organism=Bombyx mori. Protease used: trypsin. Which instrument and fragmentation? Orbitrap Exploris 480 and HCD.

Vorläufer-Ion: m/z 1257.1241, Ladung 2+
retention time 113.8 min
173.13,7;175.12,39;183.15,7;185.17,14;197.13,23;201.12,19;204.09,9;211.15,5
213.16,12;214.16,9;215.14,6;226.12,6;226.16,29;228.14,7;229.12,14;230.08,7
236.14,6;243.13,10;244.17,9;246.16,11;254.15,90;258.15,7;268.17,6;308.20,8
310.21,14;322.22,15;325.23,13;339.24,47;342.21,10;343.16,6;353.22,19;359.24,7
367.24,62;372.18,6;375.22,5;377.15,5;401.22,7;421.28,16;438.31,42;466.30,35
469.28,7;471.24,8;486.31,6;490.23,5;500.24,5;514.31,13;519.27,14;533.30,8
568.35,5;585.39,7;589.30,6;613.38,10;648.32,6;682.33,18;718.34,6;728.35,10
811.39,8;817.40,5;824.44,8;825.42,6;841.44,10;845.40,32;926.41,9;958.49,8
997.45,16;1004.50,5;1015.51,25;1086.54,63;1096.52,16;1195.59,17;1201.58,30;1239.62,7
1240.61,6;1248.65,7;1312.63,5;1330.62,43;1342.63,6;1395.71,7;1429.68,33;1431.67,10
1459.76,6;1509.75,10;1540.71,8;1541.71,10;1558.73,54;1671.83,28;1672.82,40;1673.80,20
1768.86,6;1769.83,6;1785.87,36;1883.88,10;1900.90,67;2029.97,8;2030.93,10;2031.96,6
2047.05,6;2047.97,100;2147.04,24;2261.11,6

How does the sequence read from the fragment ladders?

Taking the precursor at m/z 1257.1241 with its charge of 2+, we get a neutral mass of 2512.234 Da.

y series, read from the C-terminus, beginning at water plus a proton (19.018):
y1 175.12: +156.10 = R
y2 246.16: +71.04 = A
y3 359.24: +113.08 = L/I
y4 519.27: +160.03 = C(+57.02)
y5 682.33: +163.06 = Y
y6 845.40: +163.07 = Y
y7 958.49: +113.09 = L/I
y8 1015.51: +57.02 = G
y9 1086.54: +71.03 = A
y10 1201.58: +115.04 = D
y11 1330.62: +129.04 = E
y12 1429.68: +99.06 = V
y13 1558.73: +129.05 = E
y14 1671.83: +113.10 = L/I
y15 1785.87: +114.04 = N
y16 1900.90: +115.03 = perhaps D
y17 2047.97: +147.07 = F
y18 2147.04: +99.07 = V
Delta mass, final y ion to intact peptide (MH+): 366.20 = an unread stretch

b ions: N-terminus first, starting mass one proton (1.007):
b 254.15: +253.14 = maybe P + R; order not shown
b 367.24: +113.09 = L/I
b 466.30: +99.06 = V
b 613.38: +147.08 = F

So far the sequence reads {253.14}LVF{115.03}NLEVEDAGLYYC[Carbamidomethyl]LAR, with masses in place of the unread parts. Leu and Ile weigh the same, so both are written L.

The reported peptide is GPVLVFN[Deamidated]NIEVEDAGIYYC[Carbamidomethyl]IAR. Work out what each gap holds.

253.14 Da is GPV, whose residues add up to 253.143.
115.03 Da is N[Deamidated], whose residues add up to 115.027.
Its calculated mass is 2512.231 Da, and the precursor gives 2512.234.

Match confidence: 90%
Competing matches: GPVLVFNN[Deamidated]IEVEDAGIYYC[Carbamidomethyl]IAR (5%)
Peaks accounted for under the best match: 175.12 -> y1 | 185.17 -> int(VL-CO) | 197.13 -> int(PV) | 201.12 -> int(EV-CO) | 213.16 -> int(VL) | 215.14 -> int(IE-CO) | 226.16 -> a3 | 228.14 -> int(NI) | 229.12 -> int(EV) | 230.08 -> int(N[Deamidated]N) | 236.14 -> b3-H2O | 243.13 -> int(IE) | 246.16 -> y2 | 254.15 -> b3 | 310.21 -> int(PVL) | 339.24 -> a4 | 342.21 -> int(IEV) | 343.16 -> int(N[Deamidated]NI) | 359.24 -> y3 | 367.24 -> b4 | 377.15 -> int(FN[Deamidated]N) | 438.31 -> a5 | 466.30 -> b5 | 490.23 -> int(FN[Deamidated]NI) | 519.27 -> y4 | 613.38 -> b6 | 682.33 -> y5 | 824.44 -> b8-H2O | 825.42 -> b8-NH3 | 845.40 -> y6 | 958.49 -> y7 | 1015.51 -> y8 | 1086.54 -> y9 | 1201.58 -> y10 | 1330.62 -> y11 | 1429.68 -> y12 | 1540.71 -> y13-H2O | 1541.71 -> y13-NH3 | 1558.73 -> y13 | 1671.83 -> y14 | 1672.82 -> y14 iso1 | 1785.87 -> y15 | 1883.88 -> y16-NH3 | 1900.90 -> y16 | 2029.97 -> y17-H2O | 2030.93 -> y17-NH3 | 2047.97 -> y17 | 2147.04 -> y18